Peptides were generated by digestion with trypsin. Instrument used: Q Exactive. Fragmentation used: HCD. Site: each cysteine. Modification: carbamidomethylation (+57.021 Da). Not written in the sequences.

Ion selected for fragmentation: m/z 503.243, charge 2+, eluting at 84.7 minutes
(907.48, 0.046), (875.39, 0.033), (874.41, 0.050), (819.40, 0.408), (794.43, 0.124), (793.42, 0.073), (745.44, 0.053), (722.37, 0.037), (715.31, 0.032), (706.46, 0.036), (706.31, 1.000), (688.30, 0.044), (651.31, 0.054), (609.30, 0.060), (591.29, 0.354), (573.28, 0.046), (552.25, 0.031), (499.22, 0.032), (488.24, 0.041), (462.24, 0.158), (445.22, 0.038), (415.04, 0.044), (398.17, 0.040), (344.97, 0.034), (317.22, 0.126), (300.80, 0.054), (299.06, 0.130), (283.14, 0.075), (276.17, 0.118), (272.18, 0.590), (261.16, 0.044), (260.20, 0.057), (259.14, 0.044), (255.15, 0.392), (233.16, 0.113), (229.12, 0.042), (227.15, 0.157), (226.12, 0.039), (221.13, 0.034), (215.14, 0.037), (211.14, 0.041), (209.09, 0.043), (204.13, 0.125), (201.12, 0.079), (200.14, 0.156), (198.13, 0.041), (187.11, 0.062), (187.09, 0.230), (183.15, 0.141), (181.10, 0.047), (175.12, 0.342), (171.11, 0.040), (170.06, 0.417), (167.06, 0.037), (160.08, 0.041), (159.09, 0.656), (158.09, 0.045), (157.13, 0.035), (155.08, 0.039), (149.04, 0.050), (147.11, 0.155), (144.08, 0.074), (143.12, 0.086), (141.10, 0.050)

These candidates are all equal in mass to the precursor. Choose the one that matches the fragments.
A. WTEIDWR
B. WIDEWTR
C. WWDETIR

Final answer: B, WIDEWTR. For the b and y ions, the match counts are 2 for A, 6 for B and 2 for C.

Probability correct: 0.99
Matched peaks: y_1 at 175.12, y_2 at 276.17, y_3 at 462.24, y_4 at 591.29, y_5 at 706.31, y_6 at 819.40, y_1-NH3 at 158.09, y_2-NH3 at 259.14, y_3-NH3 at 445.22, y_4-H2O at 573.28, y_5-H2O at 688.30, a_2 at 272.18, int. ID-CO at 201.12, int. ID at 229.12, Imm-W at 159.09